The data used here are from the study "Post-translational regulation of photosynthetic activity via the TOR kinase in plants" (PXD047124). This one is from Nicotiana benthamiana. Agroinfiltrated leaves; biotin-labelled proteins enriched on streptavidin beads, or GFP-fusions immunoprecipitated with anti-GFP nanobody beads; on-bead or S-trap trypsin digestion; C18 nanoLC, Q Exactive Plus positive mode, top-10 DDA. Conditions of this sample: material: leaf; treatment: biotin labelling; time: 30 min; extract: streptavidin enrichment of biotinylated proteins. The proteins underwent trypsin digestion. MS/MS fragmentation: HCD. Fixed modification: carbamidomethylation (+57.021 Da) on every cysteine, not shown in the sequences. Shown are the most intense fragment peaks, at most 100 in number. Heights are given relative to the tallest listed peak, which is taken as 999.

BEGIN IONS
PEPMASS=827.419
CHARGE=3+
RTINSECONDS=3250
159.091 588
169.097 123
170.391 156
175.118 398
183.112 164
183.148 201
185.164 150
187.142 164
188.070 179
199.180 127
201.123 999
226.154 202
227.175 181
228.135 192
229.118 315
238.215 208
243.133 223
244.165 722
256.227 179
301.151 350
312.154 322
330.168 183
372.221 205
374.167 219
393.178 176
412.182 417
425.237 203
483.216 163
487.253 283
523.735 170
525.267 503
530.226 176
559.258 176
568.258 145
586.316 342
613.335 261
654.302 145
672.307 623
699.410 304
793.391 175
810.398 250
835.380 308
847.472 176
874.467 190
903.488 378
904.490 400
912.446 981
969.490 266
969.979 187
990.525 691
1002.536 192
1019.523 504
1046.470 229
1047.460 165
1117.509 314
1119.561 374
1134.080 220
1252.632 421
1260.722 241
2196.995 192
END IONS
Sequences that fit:
#1 (-17.03)-QTAQLM(+15.99)YQTALLESGFLLNDPK - 90%
Mods: cyclisation to pyroglutamate on the N-terminus and oxidation on M6
Calculated mass: 2479.2305 Da
Bonds covered: 10 of 21
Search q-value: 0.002
Peak identities: 226.15 [y2-H2O] | 244.17 [y2] | 301.15 [internal TAQ] | 312.15 [internal LES-H2O] | 330.17 [internal LES] | 393.18 [internal YQT] | 412.18 [b4] | 487.25 [y9-NH3²⁺] | 525.27 [b5] | 586.32 [y5] | 654.30 [b6-H2O] | 672.31 [b6] | 699.41 [y6] | 835.38 [b7] | 903.49 [y8] | 904.49 [y8 13C] | 969.49 [y17-H2O²⁺] | 969.98 [y17-NH3²⁺] | 990.53 [y9] | 1046.47 [b9-H2O] | 1047.46 [b9-NH3] | 1117.51 [b10-H2O] | 1119.56 [y10]